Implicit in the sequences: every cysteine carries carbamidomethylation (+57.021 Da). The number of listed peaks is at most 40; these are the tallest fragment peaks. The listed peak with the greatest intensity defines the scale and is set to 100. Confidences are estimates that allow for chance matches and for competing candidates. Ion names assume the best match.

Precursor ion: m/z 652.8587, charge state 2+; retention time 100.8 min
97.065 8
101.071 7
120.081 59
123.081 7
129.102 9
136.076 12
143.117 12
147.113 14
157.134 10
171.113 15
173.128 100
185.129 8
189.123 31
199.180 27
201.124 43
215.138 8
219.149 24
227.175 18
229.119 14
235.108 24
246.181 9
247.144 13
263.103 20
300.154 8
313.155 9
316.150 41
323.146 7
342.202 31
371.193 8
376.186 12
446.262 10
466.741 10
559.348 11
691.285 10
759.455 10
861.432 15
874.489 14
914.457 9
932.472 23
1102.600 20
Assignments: y2 189.123 | b2 247.144 | b3 376.186 | b8 861.432 | b9 932.472 | y2-H2O 171.113 | b9-H2O 914.457 | a2 219.149 | DAL internal 300.154 | VEL internal 342.202 | DALA internal 371.193 | Imm-F 120.081
Putative IDs:
1. FVELTGVDALAVA, 90%
Modified residues: none; Formula: C60H97N13O19; Error: +0.4 ppm; Explained intensity: 33%; Bond coverage: 5 of 12; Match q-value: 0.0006; Species: Giardia intestinalis; Neutral mass: 1303.703 Da; Order not shown by the fragments: F1-V2, L4-D8, L10-A11, V12-A13

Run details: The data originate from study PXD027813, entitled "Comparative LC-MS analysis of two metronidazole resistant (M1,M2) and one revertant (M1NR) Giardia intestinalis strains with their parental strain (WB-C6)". The sample was sourced from Giardia lamblia ATCC 50803. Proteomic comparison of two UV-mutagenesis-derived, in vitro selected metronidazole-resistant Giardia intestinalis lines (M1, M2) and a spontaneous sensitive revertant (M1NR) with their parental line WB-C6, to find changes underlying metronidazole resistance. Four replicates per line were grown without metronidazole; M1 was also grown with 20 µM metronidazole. Trophozoites grown to 80% confluence in TYI-S-33, PBS-washed pellets lysed in octyl glucopyranoside/6 M urea, reduced, alkylated, on-filter trypsin digest; label-free 150 min C18 reversed-phase gradient on Q Exactive Plus Orbitrap. Recorded for this sample: material: trophozoite cells; medium: TYI-S-33; strain: WB-C6; genotype: parental, metronidazole sensitive. Proteolytic enzyme: trypsin. The spectra come from Q Exactive Plus, and fragmentation was by HCD.